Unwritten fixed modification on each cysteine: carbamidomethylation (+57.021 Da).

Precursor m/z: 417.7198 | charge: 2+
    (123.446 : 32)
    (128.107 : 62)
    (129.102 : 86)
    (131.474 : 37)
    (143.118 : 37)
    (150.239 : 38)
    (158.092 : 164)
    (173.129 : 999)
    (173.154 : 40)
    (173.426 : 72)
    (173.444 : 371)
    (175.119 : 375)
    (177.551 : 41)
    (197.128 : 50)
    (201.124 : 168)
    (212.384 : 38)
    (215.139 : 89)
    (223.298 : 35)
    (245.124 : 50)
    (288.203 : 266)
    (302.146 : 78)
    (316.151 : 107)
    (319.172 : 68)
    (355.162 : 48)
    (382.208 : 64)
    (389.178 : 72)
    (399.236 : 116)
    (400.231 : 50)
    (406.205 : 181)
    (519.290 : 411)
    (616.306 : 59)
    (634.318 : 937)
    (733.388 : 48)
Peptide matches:
- TVDLSGSR (confidence 0.99)
Modifications: none; Formula: C33H59N11O14; Monoisotopic mass: 833.4243 Da; Precursor error: +0.9 ppm; Bond coverage: 6 of 7; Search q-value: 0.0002; Neutral mass: 833.425 Da; Residues the ladder does not order: G6-S7
Identified fragments:
- y1-NH3, 158.09
- a2, 173.13
- y1, 175.12
- b2, 201.12
- y2-NH3, 245.12
- y3-NH3, 302.15
- b3, 316.15
- y3, 319.17
- y4-NH3, 389.18
- y4, 406.21
- y5, 519.29
- y6-H2O, 616.31
- y6, 634.32
- y7, 733.39

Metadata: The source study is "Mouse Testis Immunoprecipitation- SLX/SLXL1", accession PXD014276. The analysed material came from Mus musculus. Immunoprecipitation of SLX/SLXL1 from mouse testis lysate followed by mass spectrometry. Testes from wild type, Slx knockout, Slxl1 knockout and double knockout males were compared to identify interacting proteins. The sample: material: testis lysate; treatment: SLX/SLXL1 antibody immunoprecipitation. Digestion: trypsin. MS2 fragmentation method: HCD.